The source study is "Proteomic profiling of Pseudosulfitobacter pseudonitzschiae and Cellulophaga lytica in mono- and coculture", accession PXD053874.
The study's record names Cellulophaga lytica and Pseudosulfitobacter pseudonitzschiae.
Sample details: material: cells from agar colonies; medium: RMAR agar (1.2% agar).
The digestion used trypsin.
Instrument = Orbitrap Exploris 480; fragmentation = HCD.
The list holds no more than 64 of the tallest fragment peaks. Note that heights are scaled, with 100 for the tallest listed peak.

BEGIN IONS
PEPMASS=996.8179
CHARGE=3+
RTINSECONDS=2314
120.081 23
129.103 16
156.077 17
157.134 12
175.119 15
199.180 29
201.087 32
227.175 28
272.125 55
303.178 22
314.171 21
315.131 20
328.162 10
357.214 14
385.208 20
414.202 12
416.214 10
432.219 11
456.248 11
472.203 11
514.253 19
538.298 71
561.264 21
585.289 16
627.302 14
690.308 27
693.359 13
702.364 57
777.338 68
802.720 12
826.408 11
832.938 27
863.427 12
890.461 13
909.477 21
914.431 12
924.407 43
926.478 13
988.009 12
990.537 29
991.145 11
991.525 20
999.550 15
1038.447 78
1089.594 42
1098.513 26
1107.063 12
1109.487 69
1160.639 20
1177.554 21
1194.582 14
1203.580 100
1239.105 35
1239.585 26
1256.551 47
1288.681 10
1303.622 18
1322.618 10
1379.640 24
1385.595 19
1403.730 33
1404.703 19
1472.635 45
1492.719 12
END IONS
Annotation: 120.08 immonium F | 175.12 y1 | 199.18 a2 | 227.18 b2 | 303.18 y3 | 315.13 AGAD internal | 432.22 y4 | 561.26 y5 | 690.31 y6 | 693.36 b15-H2O++ | 702.36 b15++ | 777.34 y7 | 924.41 y8 | 990.54 b10 | 991.15 precursor-NH3+++ | 1038.45 y9 | 1089.59 b11 | 1109.49 y10 | 1160.64 b12 | 1256.55 y11 | 1288.68 b14 | 1385.60 y12 | 1403.73 b15 | 1472.64 y13
Candidates, best first:
- ILTGSGDKAFVAGADISEFANFSEEEGAR [0.99]
Modifications: none
Chemical formula: C130H198N34O47
Mass error: +5.7 ppm
Backbone bonds with an ion: 18 of 28
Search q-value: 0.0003
Protein's organism: Cellulophaga lytica